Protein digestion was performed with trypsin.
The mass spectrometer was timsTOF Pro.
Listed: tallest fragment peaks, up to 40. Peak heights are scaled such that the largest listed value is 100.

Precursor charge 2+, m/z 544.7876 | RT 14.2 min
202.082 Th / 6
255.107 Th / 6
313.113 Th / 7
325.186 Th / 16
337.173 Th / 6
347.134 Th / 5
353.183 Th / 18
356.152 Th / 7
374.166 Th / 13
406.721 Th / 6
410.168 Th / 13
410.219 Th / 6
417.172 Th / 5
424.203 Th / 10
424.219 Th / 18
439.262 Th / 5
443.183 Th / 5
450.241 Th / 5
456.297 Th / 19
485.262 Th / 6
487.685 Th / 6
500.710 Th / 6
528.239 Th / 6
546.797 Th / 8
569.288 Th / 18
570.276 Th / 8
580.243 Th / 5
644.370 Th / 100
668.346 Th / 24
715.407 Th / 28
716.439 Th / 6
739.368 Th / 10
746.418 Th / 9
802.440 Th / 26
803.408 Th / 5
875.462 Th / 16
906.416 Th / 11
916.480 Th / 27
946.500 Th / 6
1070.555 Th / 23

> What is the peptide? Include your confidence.
1. TANSATSPALR, high, 99%

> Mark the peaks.
y4 = 456.297, y6 +TS = 644.370, y7 +A = 715.407, y8 +S = 802.440, y9 +N = 916.480, b4 = 374.166, y4-NH3 = 439.262, y10-H2O++ = 485.262, b4-H2O = 356.152, b6-H2O = 528.239, NS internal = 202.082

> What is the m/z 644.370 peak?
m/z 644.370 represents y6, namely the last 6 residues (TSPALR), charge 1+.

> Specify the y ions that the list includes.
y4, y6, y7, y8 and y9.